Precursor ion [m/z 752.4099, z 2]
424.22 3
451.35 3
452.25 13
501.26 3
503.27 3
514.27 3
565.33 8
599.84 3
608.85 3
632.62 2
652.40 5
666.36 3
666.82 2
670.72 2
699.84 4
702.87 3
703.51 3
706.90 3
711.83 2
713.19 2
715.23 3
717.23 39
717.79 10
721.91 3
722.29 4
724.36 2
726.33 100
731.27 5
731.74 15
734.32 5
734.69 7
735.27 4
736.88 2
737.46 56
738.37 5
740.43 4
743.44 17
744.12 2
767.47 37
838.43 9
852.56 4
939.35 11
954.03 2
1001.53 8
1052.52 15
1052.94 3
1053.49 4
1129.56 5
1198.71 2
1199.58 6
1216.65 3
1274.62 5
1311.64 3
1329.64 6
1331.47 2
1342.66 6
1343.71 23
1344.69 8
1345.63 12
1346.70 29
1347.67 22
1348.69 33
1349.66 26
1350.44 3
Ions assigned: 503.27 is y4, 666.36 is y5 +Y, 737.46 is y6 +A, 939.35 is y8 +SD, 1052.52 is y9 +L, 452.25 is b1 +(+304.21)-F, 565.33 is b2 +L, 652.40 is b3 +S, 767.47 is b4 +D, 838.43 is b5 +A, 1001.53 is b6 +Y, 1129.56 is b7 +Q, 1216.65 is b8 +S, 1329.64 is b9 +L, 1199.58 is b8-NH3, 1311.64 is b9-H2O, 424.22 is a1, 743.44 is precursor-H2O(2+), 738.37 is y6 13C
Interpretation: (+304.21)-FLSDAYQSLR (prob. 0.99)
PTMs: a TMTpro tag on the N-terminus; Mass error: -0.1 ppm; Explained intensity: 33%; Bonds covered: 9 of 9; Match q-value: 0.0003; Protein: Glycosyltransferase 2-like domain-containing protein (KY5_4303c, A0A291QC89); Protein positions: 18-27; Protein's organism: Streptomyces formicae; Order not fixed by the main ion series: none

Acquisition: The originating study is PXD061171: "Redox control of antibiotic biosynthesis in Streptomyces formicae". The sample is from Streptomyces formicae. Conditions of this sample: material: whole-cell biomass; medium: SFM agar; time: 5 days growth. Enzyme used for proteolysis: trypsin. Instrument = Orbitrap Eclipse; fragmentation = CID. Fragment tolerance: 0.5 m/z.